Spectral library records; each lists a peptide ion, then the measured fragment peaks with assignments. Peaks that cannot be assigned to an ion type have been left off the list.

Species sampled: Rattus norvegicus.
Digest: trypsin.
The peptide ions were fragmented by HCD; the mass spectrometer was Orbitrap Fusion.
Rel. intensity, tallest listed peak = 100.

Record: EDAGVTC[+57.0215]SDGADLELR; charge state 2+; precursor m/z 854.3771
BEGIN PEAKS
175.119 (14.8) <y1>
288.203 (11.1) <y2>
298.104 (13.2) <b3-H2O>
355.127 (18.8) <b4-H2O>
373.137 (17.4) <b4>
444.208 (16.1) <a5>
472.207 (10.3) <b5>
530.327 (12.0) <y4>
645.357 (8.2) <y5>
773.414 (25.6) <y7>
845.374 (9.8) <parent-H2O²⁺>
888.433 (22.0) <y8>
975.476 (37.9) <y9>
1135.506 (43.9) <y10>
1236.554 (100.0) <y11>
1335.617 (10.0) <y12>
1392.650 (8.5) <y13>
END PEAKS
ID confidence: secure